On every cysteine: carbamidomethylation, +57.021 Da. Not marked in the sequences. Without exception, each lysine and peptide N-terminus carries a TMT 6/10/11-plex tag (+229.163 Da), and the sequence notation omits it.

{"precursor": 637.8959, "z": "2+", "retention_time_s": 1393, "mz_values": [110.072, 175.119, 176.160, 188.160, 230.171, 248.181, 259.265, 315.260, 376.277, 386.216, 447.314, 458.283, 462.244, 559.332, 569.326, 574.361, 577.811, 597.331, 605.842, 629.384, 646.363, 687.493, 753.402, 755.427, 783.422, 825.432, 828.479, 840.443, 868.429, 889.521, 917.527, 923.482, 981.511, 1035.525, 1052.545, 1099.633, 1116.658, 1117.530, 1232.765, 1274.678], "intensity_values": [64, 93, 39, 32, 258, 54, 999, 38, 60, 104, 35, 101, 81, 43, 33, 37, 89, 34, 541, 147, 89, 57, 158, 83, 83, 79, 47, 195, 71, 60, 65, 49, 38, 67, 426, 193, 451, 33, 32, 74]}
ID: RAEIEAK
Confidence: 90%
Not ruled out: none
PTMs: only the fixed ones
Chemical formula: C50[13C]8H101N13[15N]2O16
Calculated mass: 1273.7760 Da
Mass error: +1.0 ppm
Explained intensity: 13%
Bond coverage: 3 of 6
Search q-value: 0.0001
Protein: Putative ring-cleaving dioxygenase MhqA (mhqA, O34689)
Protein positions: 305-311
Ions assigned: 230.17: intact tag | 376.28: y1 | 447.31: y2 | 559.33: y3-17 | 569.33: b3-17 | 629.38: precursor-17^2 | 828.48: b5 | 889.52: y6

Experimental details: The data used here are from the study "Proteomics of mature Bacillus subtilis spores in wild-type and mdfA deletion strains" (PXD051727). The sample material stems from Bacillus subtilis PY79. Recorded for this sample: strain: PY79; material: mature spores; extract: high pH reversed-phase peptide fraction; fraction: 3. The proteins were cleaved with trypsin. The instrument in this experiment was Orbitrap Fusion.